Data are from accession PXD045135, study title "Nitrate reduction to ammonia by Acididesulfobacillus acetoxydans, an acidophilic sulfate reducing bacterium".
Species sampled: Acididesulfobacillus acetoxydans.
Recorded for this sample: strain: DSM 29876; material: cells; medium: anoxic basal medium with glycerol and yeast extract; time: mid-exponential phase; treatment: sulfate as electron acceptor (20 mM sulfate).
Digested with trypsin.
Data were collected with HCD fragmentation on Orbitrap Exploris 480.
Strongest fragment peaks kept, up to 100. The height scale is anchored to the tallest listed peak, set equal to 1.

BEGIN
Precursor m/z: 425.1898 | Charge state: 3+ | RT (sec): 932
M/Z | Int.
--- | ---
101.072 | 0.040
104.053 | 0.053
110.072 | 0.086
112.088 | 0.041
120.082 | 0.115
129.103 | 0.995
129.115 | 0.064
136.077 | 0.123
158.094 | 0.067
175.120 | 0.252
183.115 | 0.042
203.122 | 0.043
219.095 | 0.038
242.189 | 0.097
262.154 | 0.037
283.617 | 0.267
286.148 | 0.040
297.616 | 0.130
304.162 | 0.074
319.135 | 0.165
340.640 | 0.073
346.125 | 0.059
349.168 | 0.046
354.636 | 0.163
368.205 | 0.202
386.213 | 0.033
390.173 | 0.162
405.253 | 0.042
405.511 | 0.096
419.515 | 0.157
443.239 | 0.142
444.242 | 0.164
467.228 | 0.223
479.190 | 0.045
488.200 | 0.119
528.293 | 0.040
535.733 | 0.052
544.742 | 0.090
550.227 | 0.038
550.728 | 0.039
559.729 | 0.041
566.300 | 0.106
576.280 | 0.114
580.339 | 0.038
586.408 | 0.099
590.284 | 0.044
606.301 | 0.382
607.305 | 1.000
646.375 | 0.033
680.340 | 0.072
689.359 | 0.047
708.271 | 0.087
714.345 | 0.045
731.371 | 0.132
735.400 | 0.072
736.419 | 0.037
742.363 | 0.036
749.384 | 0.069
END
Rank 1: NALGAENVYER plus a calcium ion in place of two protons (+37.947 Da), site not determined 90%
Protein's organism: Acididesulfobacillus acetoxydans
Measured neutral mass: 1272.548 Da
Ions assigned: 112.09 -> imm. R-NH3, 129.12 -> imm. R, 136.08 -> imm. Y, 158.09 -> a2, 175.12 -> y1, 286.15 -> y2-H2O, 304.16 -> y2, 419.52 -> precursor-NH3 3+, 467.23 -> y3, 479.19 -> y8-H2O 2+, 488.20 -> y8 2+, 535.73 -> y9-H2O 2+, 544.74 -> y9 2+, 566.30 -> y4, 680.34 -> y5, 708.27 -> b7